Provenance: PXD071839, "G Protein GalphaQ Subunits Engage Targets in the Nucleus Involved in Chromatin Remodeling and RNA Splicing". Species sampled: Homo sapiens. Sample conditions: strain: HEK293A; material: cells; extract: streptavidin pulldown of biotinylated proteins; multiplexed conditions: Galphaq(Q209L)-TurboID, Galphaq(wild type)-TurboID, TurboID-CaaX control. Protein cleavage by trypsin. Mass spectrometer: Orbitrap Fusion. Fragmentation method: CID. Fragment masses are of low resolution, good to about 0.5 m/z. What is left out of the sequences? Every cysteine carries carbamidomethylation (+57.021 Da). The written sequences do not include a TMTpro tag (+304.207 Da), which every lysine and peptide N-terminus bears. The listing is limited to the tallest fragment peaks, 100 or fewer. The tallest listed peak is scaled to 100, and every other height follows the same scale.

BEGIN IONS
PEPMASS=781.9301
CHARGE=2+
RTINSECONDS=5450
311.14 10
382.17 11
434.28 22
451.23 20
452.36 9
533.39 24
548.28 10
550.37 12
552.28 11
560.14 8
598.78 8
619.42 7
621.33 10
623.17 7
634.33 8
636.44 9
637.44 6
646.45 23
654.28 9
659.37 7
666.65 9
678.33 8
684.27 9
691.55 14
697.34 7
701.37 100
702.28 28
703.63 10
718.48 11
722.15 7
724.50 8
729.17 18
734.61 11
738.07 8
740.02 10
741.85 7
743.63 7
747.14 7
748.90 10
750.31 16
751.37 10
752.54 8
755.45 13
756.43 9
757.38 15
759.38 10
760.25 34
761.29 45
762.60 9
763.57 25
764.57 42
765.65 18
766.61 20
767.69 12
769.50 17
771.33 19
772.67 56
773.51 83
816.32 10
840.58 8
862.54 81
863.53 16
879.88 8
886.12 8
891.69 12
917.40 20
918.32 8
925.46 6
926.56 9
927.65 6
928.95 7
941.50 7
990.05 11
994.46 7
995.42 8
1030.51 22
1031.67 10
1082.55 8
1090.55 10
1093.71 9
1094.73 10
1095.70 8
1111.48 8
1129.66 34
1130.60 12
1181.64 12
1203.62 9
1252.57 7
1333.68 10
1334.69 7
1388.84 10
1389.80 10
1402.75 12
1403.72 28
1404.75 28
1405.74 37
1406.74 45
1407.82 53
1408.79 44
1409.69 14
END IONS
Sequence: EVLTDNNLGQR [99%]
Mods: only the fixed ones
Calculated mass: 1561.8385 Da
Precursor mass error: +4.6 ppm
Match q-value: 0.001
Observed mass: 1561.846 Da
Labelled peaks: 434.28 [b(1)], 533.39 [b(2)], 646.45 [b(3)], 701.37 [y(6)], 702.28 [y(6) isotope], 772.67 [prec-H2O++], 816.32 [y(7)], 862.54 [b(5)], 863.53 [b(5) isotope], 917.40 [y(8)], 918.32 [y(8) isotope], 1030.51 [y(9)], 1031.67 [y(9) isotope], 1090.55 [b(7)], 1129.66 [y(10)], 1130.60 [y(10) isotope], 1203.62 [b(8)], 1388.84 [b(10)], 1389.80 [b(10) isotope]